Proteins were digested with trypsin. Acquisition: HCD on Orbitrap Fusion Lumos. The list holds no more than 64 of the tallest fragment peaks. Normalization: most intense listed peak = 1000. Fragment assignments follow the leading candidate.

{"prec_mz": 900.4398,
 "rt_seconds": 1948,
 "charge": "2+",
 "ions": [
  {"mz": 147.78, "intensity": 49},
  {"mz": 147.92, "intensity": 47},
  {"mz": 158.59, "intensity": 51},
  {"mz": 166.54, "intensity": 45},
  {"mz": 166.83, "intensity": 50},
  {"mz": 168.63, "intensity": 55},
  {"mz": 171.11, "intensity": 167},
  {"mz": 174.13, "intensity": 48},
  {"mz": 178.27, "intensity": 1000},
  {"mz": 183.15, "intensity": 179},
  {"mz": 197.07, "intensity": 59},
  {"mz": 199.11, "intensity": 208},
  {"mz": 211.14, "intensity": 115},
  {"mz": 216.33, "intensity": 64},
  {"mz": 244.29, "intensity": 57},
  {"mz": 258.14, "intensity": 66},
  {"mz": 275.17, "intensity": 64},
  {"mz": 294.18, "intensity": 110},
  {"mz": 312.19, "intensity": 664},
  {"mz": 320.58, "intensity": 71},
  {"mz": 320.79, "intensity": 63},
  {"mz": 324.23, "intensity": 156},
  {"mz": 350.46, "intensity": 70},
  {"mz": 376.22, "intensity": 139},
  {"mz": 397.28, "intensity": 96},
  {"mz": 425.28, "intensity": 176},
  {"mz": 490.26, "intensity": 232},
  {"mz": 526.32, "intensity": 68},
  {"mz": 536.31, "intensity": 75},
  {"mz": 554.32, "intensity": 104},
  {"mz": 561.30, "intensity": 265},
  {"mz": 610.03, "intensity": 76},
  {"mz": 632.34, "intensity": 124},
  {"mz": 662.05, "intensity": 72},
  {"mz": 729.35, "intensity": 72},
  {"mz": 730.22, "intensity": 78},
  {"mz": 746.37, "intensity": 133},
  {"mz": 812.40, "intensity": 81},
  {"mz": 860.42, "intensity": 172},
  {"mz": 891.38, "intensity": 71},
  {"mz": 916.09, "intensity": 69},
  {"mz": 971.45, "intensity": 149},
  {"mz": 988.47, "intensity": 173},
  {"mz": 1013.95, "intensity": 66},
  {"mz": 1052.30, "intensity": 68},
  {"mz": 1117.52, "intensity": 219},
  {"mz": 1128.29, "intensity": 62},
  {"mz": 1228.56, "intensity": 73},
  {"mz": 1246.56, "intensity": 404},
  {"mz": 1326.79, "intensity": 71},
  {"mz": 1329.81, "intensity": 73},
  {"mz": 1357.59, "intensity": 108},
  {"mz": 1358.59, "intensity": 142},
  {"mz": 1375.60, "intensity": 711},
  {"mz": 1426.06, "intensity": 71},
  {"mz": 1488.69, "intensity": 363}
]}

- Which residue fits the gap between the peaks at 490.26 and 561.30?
  The separation is 71.04, consistent with alanine (A) at residue mass 71.04.

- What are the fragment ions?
  * 275.17 = y2
* 376.22 = y3
* 490.26 = y4
* 561.30 = y5
* 632.34 = y6
* 746.37 = y7
* 860.42 = y8
* 988.47 = y9
* 1117.52 = y10
* 1246.56 = y11
* 1375.60 = y12
* 1488.69 = y13
* 199.11 = b2
* 312.19 = b3
* 425.28 = b4
* 554.32 = b5
* 812.40 = b7
* 258.14 = y2-NH3
* 729.35 = y7-NH3
* 971.45 = y9-NH3
* 1228.56 = y11-H2O
* 1357.59 = y12-H2O
* 1358.59 = y12-NH3
* 294.18 = b3-H2O
* 536.31 = b5-H2O
* 171.11 = a2
* 397.28 = a4
* 526.32 = a5
* 183.15 = internal-PI-CO
* 211.14 = internal-PI
* 324.23 = internal-PII

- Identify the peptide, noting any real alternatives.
  TPIIEEEQNNAANTQK (99%)

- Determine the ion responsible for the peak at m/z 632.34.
  Peak m/z 632.34 -> y6: the last 6 residues (AANTQK), charge 1+.

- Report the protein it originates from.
  Oxidation resistance protein 1 (OXR1, A0A2I3MFX2, Papio anubis), residues 45 to 60.